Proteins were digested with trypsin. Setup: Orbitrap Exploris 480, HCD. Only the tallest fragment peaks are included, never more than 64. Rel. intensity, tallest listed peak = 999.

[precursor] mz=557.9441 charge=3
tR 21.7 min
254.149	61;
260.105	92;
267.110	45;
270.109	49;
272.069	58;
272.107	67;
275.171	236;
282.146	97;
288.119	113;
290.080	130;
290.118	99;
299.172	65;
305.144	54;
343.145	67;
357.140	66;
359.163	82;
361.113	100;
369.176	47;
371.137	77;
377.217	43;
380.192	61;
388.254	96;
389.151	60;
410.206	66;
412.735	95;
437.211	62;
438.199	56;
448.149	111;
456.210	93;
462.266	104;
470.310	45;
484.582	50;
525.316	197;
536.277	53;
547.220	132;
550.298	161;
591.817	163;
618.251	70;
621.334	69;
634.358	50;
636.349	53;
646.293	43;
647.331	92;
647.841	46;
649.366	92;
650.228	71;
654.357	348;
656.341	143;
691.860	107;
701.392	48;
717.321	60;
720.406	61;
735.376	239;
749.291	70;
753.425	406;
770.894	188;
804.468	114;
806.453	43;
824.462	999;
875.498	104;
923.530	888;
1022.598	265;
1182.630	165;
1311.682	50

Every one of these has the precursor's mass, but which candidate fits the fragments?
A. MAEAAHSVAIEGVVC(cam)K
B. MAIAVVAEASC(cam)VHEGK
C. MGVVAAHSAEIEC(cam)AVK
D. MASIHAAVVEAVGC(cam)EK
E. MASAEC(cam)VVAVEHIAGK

MASAEC(cam)VVAVEHIAGK, choice E. Matching b and y ions: 2 for A, 2 for B, 1 for C, 4 for D and 21 for E.

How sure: confident, 99%
Marked peaks: 275.171 is y3, 388.254 is y4, 525.316 is y5, 654.357 is y6, 753.425 is y7, 377.217 is y7(2+), 824.462 is y8, 412.735 is y8(2+), 923.530 is y9, 462.266 is y9(2+), 1022.598 is y10, 1182.630 is y11, 591.817 is y11(2+), 1311.682 is y12, 656.341 is y12(2+), 691.860 is y13(2+), 735.376 is y14(2+), 770.894 is y15(2+), 290.118 is b3, 650.228 is b6, 749.291 is b7, 636.349 is y6-H2O, 806.453 is y8-H2O, 647.331 is y12-H2O(2+), 272.107 is b3-H2O, 343.145 is b4-H2O, 260.105 is internal C(cam)V, 267.110 is internal EH, 270.109 is internal SAE-H2O, 272.069 is internal EC(cam)-H2O, 288.119 is internal SAE, 290.080 is internal EC(cam), 371.137 is internal EC(cam)V-H2O, 380.192 is internal EHI, 389.151 is internal EC(cam)V, 437.211 is internal AVEH, 448.149 is internal SAEC(cam)